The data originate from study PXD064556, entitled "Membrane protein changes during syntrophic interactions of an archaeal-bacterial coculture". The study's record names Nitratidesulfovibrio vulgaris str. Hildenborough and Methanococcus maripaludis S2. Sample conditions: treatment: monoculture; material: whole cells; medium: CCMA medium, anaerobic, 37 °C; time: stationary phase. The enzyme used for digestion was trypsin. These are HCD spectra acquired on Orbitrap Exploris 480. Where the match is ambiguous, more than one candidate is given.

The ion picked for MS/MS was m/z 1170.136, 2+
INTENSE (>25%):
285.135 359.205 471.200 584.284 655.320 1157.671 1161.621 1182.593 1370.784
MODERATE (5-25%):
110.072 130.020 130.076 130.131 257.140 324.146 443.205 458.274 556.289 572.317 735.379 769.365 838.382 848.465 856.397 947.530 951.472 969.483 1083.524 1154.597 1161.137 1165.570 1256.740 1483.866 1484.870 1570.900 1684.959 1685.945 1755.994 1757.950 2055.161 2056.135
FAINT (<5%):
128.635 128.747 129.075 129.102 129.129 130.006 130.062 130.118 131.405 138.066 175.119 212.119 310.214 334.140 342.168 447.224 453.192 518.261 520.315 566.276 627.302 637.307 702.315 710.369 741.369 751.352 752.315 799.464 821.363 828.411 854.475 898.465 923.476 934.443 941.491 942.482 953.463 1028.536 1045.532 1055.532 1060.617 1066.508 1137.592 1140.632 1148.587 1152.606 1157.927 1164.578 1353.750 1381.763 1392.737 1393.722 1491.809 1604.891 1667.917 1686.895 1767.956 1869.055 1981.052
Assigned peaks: 1157.671 is y10; 285.135 is b2; 1182.593 is b11; 1161.621 is precursor-17^2; 359.205 is y3; 471.200 is b4; 584.284 is b5; 1370.784 is y12; 655.320 is b6; 257.140 is a2; 848.465 is y7; 110.072 is imm. H; 769.365 is b7; 1083.524 is b10; 735.379 is y6; 856.397 is b8; 969.483 is b9; 1755.994 is y16; 1256.740 is y11; 1570.900 is y14; 1161.137 is precursor-18^2; 556.289 is a5; 1484.870 is y13 isotope; 1483.866 is y13; 947.530 is y8; 951.472 is b9-18; 572.317 is y5; 1165.570 is b11-17; 1154.597 is a11; 458.274 is y4; 324.146 is b3-18; 838.382 is b8-18; 443.205 is a4; 1491.809 is b14; 1869.055 is y17; 334.140 is int FGE; 1392.737 is b13; 175.119 is y1; 941.491 is b17^2; 1604.891 is b15; 1066.508 is b10-17; 1164.578 is b11-18; 453.192 is b4-18; 1981.052 is b18; 1060.617 is y9; 741.369 is a7; 1767.956 is b16; 447.224 is int FGEI; 566.276 is b5-18; 1353.750 is y12-17; 1667.917 is y15-17; 637.307 is b6-18; 751.352 is b7-18; 1055.532 is a10; 310.214 is int VPI
Rank 1: HFGEIANSINVPIVLYNVPSR (almost certain, 99%)
Formula: C107H167N29O30 | Calculated mass: 2338.2434 Da | Share of listed intensity explained: 83% | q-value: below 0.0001 | From protein: 4-hydroxy-tetrahydrodipicolinate synthase (dapA, Q6LZP8) | Observed mass: 2338.257 Da